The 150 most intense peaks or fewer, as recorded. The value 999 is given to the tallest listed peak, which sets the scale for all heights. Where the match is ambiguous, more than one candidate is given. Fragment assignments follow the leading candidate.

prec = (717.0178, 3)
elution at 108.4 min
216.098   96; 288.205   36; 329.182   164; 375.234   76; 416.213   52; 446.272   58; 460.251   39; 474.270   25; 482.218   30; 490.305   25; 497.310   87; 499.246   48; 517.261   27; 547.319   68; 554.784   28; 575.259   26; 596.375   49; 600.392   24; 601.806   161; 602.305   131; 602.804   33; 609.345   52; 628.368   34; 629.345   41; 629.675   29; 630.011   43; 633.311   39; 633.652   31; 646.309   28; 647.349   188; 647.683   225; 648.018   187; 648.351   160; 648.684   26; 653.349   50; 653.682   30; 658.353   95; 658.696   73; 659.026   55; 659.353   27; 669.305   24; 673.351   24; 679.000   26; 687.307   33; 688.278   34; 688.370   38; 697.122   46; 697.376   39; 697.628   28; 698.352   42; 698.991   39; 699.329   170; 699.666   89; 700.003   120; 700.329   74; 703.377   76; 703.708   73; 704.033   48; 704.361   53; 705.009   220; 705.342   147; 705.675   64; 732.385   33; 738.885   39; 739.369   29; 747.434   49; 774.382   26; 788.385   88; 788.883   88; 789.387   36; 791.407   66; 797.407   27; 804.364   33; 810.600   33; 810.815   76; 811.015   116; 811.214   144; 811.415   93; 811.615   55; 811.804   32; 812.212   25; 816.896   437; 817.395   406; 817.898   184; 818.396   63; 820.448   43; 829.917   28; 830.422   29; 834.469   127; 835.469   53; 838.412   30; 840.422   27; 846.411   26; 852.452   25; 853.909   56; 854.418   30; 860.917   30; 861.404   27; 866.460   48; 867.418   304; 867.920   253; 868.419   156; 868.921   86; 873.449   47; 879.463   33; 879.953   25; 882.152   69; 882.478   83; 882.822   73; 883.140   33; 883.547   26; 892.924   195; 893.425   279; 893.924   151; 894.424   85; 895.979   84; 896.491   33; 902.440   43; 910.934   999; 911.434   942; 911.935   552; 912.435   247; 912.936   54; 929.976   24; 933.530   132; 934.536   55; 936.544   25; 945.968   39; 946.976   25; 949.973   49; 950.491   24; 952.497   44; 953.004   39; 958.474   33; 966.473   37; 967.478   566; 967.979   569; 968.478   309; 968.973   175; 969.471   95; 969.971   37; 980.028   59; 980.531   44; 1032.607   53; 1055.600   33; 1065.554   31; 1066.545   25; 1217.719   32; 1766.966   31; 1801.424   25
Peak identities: 216.098 -> b2, 329.182 -> b3, 416.213 -> b4, 460.251 -> y4, 499.246 -> b5-18, 517.261 -> b5, 687.307 -> b7-18, 788.385 -> y13^2+, 788.883 -> y13^2+ iso1, 789.387 -> y13^2+ iso2, 816.896 -> y14^2+, 817.395 -> y14^2+ iso1, 817.898 -> y14^2+ iso2, 818.396 -> y14^2+ iso3, 867.418 -> y15^2+, 867.920 -> y15^2+ iso1, 868.419 -> y15^2+ iso2, 868.921 -> y15^2+ iso3, 910.934 -> y16^2+, 911.434 -> y16^2+ iso1, 911.935 -> y16^2+ iso2, 912.435 -> y16^2+ iso3, 958.474 -> y17-18^2+, 967.478 -> y17^2+, 967.979 -> y17^2+ iso1, 968.478 -> y17^2+ iso2, 968.973 -> y17^2+ iso3
Interpretation: TNISTGMPFFDHLLDQ[+0.9840]VGR, probability 0.85; or another sequence or form, probability 0.15
Elemental formula: C95H145N25O30S; Theoretical neutral mass: 2148.0310 Da; Precursor error: +0.3 ppm; Share of listed intensity explained: 48%; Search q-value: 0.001

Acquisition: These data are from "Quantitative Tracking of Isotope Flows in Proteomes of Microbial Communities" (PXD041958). The digestion used trypsin. How were the spectra acquired? On LTQ Orbitrap Velos, using CID.